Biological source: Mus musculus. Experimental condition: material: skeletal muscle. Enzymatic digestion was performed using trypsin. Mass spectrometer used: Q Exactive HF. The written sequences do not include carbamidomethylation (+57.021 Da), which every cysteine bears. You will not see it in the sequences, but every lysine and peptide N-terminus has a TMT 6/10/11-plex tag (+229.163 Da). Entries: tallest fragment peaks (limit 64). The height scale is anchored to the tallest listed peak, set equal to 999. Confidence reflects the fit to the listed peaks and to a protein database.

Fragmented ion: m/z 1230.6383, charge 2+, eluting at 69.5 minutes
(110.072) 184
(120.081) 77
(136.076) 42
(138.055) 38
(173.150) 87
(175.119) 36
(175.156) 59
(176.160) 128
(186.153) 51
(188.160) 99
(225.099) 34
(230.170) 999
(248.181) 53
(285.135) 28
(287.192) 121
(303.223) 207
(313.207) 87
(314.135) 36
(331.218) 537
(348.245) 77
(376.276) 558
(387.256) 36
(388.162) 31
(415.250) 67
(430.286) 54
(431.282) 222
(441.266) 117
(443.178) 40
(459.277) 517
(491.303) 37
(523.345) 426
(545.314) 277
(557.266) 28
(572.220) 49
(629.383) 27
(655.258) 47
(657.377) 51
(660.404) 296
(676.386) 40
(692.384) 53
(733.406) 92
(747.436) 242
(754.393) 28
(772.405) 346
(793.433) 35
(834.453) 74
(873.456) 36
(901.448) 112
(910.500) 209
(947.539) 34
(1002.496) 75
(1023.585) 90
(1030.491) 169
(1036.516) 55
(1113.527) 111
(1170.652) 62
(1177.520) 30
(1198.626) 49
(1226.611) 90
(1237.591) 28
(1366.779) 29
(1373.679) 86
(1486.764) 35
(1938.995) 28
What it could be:
1. TQPTDEEM[Oxidation]LFIYSHFK | confident, 99%
Modified residues: oxidation on M8; Molecular formula: C107[13C]8H172N22[15N]2O33S; Calculated monoisotopic mass: 2459.2448 Da; Precursor mass error: +7.0 ppm; Matched intensity: 78%; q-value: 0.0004; Taxon: Mus musculus; Stretches of unproven order: P3-T4
Peaks accounted for: whole tag 230.170, y1 376.276, b1 331.218, b2 459.277, y2 523.345, b5 772.405, y3 660.404, y4 747.436, a2 431.282, y5 910.500, a1 303.223, imm. H 110.072, b7 1030.491, b2-H2O 441.266, b6 901.448, b8-CH4SO 1113.527, y6 1023.585, b9-CH4SO 1226.611, b10-CH4SO 1373.679, imm. F 120.081, a7 1002.496, y7 1170.652, b4 657.377, prec-CH4SO^2 1198.626, internal PTDEE 572.220, imm. Y 136.076, internal PTDE 443.178, a6 873.456, internal PTD 314.135, b11-CH4SO 1486.764, internal SH 225.099, internal YSH 388.162, b8 1177.520, y9-CH4SO 1366.779, b5-H2O 754.393, internal HF 285.135, a4 629.383